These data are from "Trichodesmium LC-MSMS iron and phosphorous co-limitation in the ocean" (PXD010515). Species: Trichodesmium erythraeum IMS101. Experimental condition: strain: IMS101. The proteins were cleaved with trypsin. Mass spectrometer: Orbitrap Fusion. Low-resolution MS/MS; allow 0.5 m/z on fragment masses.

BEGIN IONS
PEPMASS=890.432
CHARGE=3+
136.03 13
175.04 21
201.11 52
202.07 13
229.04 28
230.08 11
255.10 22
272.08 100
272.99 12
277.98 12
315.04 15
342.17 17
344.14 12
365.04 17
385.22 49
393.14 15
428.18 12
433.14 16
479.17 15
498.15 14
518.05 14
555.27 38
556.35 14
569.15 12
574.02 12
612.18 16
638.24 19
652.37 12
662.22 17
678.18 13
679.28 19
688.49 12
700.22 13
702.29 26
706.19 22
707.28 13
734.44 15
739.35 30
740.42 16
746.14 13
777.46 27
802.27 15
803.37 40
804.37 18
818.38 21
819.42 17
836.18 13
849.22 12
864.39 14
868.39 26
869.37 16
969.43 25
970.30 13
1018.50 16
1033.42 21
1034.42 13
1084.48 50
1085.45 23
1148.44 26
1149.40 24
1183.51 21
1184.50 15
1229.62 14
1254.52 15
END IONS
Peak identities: y2 = 272.08, a2 = 201.11, y3 = 385.22, y7 = 803.37, y5 = 555.27, b2 = 229.04, y10 = 1148.44, y6 = 702.29, y2-NH3 = 255.10, b6 = 706.19, y1 = 175.04, y9 = 1033.42, y7 13C = 804.37, b3 = 342.17, b9 = 1018.50, b7-NH3 = 802.27, y4 = 498.15, y5 13C = 556.35, imm(Y) = 136.03, y9 13C = 1034.42, b6 13C = 707.28
Top candidate: DILSNYLQADSMAVDTETM[+15.9949]GLLPR (99%)
Chemical formula: C113H185N29O41S2
Calculated mass: 2668.2724 Da
Explained intensity: 44%
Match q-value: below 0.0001
Residues whose order the peaks leave open: D1-I2, S4-Y6, L7-A9, D10-V14, T16-E17